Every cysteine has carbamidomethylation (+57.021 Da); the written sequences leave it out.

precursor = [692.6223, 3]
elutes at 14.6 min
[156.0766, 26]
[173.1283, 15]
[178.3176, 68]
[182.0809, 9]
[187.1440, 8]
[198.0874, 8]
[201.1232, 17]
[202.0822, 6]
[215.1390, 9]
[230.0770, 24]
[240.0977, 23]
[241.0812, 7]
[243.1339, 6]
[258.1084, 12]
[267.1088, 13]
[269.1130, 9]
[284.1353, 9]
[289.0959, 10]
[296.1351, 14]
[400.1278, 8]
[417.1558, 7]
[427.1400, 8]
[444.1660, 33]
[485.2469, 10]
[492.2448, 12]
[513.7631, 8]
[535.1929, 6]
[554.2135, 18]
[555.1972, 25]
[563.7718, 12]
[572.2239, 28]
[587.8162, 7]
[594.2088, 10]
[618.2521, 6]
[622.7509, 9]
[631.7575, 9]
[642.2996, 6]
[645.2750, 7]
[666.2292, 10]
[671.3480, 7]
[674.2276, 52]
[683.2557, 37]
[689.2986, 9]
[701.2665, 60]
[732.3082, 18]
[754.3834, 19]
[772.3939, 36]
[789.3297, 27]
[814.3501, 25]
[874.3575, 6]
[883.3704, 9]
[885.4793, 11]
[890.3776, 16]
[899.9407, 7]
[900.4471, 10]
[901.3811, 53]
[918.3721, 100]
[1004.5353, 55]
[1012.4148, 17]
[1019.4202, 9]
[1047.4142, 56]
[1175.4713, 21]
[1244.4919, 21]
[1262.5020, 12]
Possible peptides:
- DNVRCSGEEQSLEQCQH 99%
PTMs: only the fixed ones | Molecular formula: C79H126N28O34S2 | Explained intensity: 66% | Bond coverage: 15 of 16 | Protein match: CD5 antigen-like (CD5L, O43866) | Species: Homo sapiens
Marked peaks: 918.3721 -> b8; 701.2665 -> y5; 1047.4142 -> b9; 901.3811 -> y7; 683.2557 -> y5-H2O; 444.1660 -> y3; 572.2239 -> y4; 789.3297 -> b7; 156.0766 -> y1; 814.3501 -> y6; 555.1972 -> y4-NH3; 230.0770 -> b2; 240.0977 -> internal EQ-H2O; 1244.4919 -> b11-H2O; 1175.4713 -> b10; 732.3082 -> b6; 554.2135 -> y4-H2O; 201.1232 -> internal SL; 1012.4148 -> y8-NH3; 890.3776 -> a8; 173.1283 -> internal SL-CO; 267.1088 -> y2-NH3; 258.1084 -> internal EQ; 1262.5020 -> b11; 485.2469 -> b4; 289.0959 -> internal QC; 215.1390 -> internal LE-CO; 1019.4202 -> a9; 631.7575 -> b11++; 284.1353 -> y2; 883.3704 -> y7-H2O; 622.7509 -> b11-H2O++; 427.1400 -> y3-NH3; 645.2750 -> b5; 417.1558 -> internal QCQ; 202.0822 -> a2; 874.3575 -> y14++; 243.1339 -> internal LE

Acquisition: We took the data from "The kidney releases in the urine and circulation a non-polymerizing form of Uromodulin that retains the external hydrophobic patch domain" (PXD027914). Sample: Homo sapiens. Experimental condition: method: Orbitrap Fusion Lumos, chymotrypsin digest, EThcD. Digestion of the proteins employed chymotrypsin. Fragmentation = HCD.